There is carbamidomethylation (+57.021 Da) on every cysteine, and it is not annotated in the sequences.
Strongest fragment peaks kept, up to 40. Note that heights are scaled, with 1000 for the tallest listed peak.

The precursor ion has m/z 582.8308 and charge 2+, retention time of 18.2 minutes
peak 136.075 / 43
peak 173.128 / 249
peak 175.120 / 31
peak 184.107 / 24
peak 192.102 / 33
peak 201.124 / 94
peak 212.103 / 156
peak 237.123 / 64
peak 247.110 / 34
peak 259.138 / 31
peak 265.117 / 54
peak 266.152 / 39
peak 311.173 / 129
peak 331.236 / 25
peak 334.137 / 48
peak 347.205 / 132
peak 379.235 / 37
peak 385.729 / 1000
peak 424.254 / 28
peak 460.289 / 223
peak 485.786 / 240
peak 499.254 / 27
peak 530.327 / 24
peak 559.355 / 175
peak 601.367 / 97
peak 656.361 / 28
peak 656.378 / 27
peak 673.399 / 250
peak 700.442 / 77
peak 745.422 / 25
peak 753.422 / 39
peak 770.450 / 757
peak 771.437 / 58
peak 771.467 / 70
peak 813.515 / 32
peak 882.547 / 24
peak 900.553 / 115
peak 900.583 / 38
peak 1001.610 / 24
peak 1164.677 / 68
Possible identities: {"YTSLVAAQLAK": 0.90}
Modified residues: none
Molecular formula: C53H89N13O16
Monoisotopic mass: 1163.6550 Da
Mass error: -6.8 ppm
Share of listed intensity explained: 18%
Bond coverage: 7 of 10
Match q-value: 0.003
Measured neutral mass: 1163.647 Da
Fragment ions:
ion	m/z
imm. Y	136.075
y2-NH3	201.124
a2	237.123
b2-H2O	247.110
b2	265.117
y3	331.236
b3-H2O	334.137
y5	530.327
y6	601.367
y7	700.442
y8	813.515
y9-H2O	882.547
y9	900.553
y10	1001.610
precursor	1164.677

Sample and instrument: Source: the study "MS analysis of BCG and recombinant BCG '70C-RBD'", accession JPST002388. Conditions of this sample: organism: Mycobacterium bovis BCG; medium: Sauton medium; extract: SDS-PAGE gel band, in-gel trypsin digest. The peptides result from digestion with trypsin. The instrument in this experiment was TripleTOF 5600.